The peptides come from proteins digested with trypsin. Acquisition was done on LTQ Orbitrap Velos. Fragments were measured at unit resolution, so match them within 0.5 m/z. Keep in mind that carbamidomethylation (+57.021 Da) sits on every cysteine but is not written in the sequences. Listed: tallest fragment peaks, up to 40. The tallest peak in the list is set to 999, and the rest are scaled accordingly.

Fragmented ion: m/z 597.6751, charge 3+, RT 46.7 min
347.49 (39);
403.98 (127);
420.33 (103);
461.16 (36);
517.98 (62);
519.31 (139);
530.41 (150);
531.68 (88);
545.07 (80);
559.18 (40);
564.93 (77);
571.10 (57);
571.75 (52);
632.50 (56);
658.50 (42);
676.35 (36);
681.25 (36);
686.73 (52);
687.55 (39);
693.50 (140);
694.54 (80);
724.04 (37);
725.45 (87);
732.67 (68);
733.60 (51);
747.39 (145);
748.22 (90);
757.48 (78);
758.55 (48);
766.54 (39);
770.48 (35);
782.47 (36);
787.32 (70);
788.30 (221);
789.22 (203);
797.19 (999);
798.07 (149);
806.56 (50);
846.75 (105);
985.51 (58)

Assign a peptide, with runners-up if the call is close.
VVVSRSEIDLYNIRK [0.99]

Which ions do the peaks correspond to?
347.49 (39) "none";
403.98 (127) "y6++";
420.33 (103) "none";
461.16 (36) "none";
517.98 (62) "y8++";
519.31 (139) "none";
530.41 (150) "y4";
531.68 (88) "y13+++";
545.07 (80) "none";
559.18 (40) "none";
564.93 (77) "none";
571.10 (57) "none";
571.75 (52) "none";
632.50 (56) "none";
658.50 (42) "none";
676.35 (36) "none";
681.25 (36) "none";
686.73 (52) "none";
687.55 (39) "none";
693.50 (140) "y5";
694.54 (80) "y5 M+1";
724.04 (37) "none";
725.45 (87) "none";
732.67 (68) "none";
733.60 (51) "none";
747.39 (145) "y12++";
748.22 (90) "none";
757.48 (78) "b7";
758.55 (48) "b7 M+1";
766.54 (39) "none";
770.48 (35) "none";
782.47 (36) "none";
787.32 (70) "none";
788.30 (221) "none";
789.22 (203) "none";
797.19 (999) "y13++";
798.07 (149) "none";
806.56 (50) "y6";
846.75 (105) "y14++";
985.51 (58) "b9"

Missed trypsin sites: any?
The sequence shows 2: after R5 and R14.